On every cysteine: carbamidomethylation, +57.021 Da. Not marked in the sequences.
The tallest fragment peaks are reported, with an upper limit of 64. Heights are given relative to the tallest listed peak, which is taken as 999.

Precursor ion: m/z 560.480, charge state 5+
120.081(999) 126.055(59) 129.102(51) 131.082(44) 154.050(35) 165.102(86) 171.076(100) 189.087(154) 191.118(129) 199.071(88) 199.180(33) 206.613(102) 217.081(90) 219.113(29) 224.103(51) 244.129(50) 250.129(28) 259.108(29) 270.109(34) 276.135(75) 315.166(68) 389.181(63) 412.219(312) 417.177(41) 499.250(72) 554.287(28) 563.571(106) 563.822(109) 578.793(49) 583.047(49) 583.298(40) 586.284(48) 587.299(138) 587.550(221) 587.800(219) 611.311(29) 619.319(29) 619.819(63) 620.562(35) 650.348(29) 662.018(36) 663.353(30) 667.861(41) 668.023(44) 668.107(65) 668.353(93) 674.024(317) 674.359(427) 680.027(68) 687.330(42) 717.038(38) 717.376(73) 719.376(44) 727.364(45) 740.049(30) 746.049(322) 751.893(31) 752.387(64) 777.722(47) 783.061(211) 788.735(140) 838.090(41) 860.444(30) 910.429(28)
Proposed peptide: ESAFQSEPRISESLVRHASTSSPAD(-h2o)K
Posterior probability: 0.90
Modified residues: dehydration on D25; Molecular formula: C118H188N36O43; Calculated monoisotopic mass: 2797.3631 Da; Share of listed intensity explained: 60%; Stretches of unproven order: E1-S2, A3-F4, P8-E12, S13-L14, V15-S19, D25-K26
Peak identities:
120.081(999) [Imm-F] 126.055(59) [?] 129.102(51) [y1-H2O] 131.082(44) [?] 154.050(35) [?] 165.102(86) [?] 171.076(100) [?] 189.087(154) [a2] 191.118(129) [int AF-CO] 199.071(88) [b2-H2O] 199.180(33) [?] 206.613(102) [y4++] 217.081(90) [b2] 219.113(29) [int AF] 224.103(51) [?] 244.129(50) [y2] 250.129(28) [y5++] 259.108(29) [?] 270.109(34) [b3-H2O] 276.135(75) [int FQ] 315.166(68) [y3] 389.181(63) [?] 412.219(312) [y4] 417.177(41) [b4-H2O] 499.250(72) [y5] 554.287(28) [?] 563.571(106) [?] 563.822(109) [?] 578.793(49) [?] 583.047(49) [?] 583.298(40) [?] 586.284(48) [y6] 587.299(138) [?] 587.550(221) [?] 587.800(219) [?] 611.311(29) [?] 619.319(29) [y12++] 619.819(63) [?] 620.562(35) [?] 650.348(29) [?] 662.018(36) [?] 663.353(30) [?] 667.861(41) [?] 668.023(44) [?] 668.107(65) [?] 668.353(93) [?] 674.024(317) [y19+++] 674.359(427) [y19+++ isotope] 680.027(68) [?] 687.330(42) [y7] 717.038(38) [y20+++] 717.376(73) [y20+++ isotope] 719.376(44) [y14++] 727.364(45) [?] 740.049(30) [?] 746.049(322) [y21+++] 751.893(31) [?] 752.387(64) [?] 777.722(47) [?] 783.061(211) [?] 788.735(140) [y22+++] 838.090(41) [?] 860.444(30) [?] 910.429(28) [?]

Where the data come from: The protease here was trypsin. Fragmentation: HCD; instrument: Orbitrap Exploris 480.